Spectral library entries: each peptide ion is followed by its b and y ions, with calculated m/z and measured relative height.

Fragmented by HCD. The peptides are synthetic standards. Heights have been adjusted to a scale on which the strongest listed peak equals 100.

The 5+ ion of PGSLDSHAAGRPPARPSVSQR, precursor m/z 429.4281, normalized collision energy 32
155.081	21	b2
175.119	16	y1
242.114	7	b3
337.185	7	y6++
347.661	5	b7++
350.509	2	b11+++
355.198	4	b4
390.210	10	y3
415.236	2	y7++
436.581	2	y12+++
460.260	35	y13+++
470.225	11	b5
483.939	100	y14+++
489.278	2	y4
499.281	11	y9++
529.626	23	y15+++
547.807	33	y10++
557.257	2	b6
558.636	42	y16+++
576.310	4	y5
596.979	91	y17+++
634.673	26	y18+++
673.363	16	y6
725.405	4	y14++

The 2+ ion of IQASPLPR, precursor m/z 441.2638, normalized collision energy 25
241.658	4	y4++
242.150	38	b2
272.172	6	y2
285.174	1	y5++
313.187	9	b3
384.722	5	y7++
400.219	3	b4
482.309	22	y4
569.341	22	y5
640.378	100	y6
768.436	6	y7

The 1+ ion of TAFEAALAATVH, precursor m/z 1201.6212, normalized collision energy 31
156.077	76	y1
173.092	6	b2
255.145	30	y2
320.160	9	b3
356.193	37	y3
427.230	72	y4
449.203	12	b4
498.267	65	y5
520.240	40	b5
591.277	100	b6
611.351	34	y6
682.388	20	y7
704.361	75	b7
753.425	12	y8
775.398	86	b8
846.436	39	b9
947.483	11	b10
1029.536	6	y10

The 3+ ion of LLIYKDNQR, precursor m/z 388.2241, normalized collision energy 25
175.119	3	y1
227.175	27	b2
303.178	2	y2
330.675	39	y5++
412.206	82	y6++
417.220	16	y3
468.749	100	y7++
525.291	54	y8++
532.247	49	y4
660.342	55	y5
823.406	32	y6

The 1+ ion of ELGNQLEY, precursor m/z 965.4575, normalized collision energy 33
182.081	9	y1
243.134	63	b2
311.124	7	y2
414.198	65	b4
542.257	100	b5
552.266	7	y4
655.341	30	b6
784.384	12	b7

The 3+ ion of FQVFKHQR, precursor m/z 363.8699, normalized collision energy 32
175.119	31	y1
220.622	20	y3++
276.134	9	b2
284.669	14	y4++
303.178	36	y2
358.204	25	y5++
375.203	1	b3
407.738	9	y6++
440.236	100	y3
568.331	44	y4
715.400	34	y5
814.468	2	y6

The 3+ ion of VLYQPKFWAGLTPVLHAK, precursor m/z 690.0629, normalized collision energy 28
147.113	3	y1
213.160	30	b2
218.150	4	y2
332.711	40	y6++
355.209	12	y3
376.223	8	b3
383.235	17	y7++
468.293	12	y4
504.282	11	b4
567.361	4	y5
595.821	5	b10++
652.364	9	b11++
664.414	100	y6
702.887	9	b12++
734.427	3	y13++
765.462	42	y7
782.954	43	y14++
846.983	4	y15++
857.490	3	b15++
876.498	6	b7
878.546	6	y8
928.515	30	y16++
935.567	27	y9
985.057	4	y17++
1006.604	10	y10
1062.577	5	b8
1133.614	5	b9
1190.636	20	b10
1192.684	9	y11
1303.720	3	b11
1339.752	3	y12
1564.900	1	y14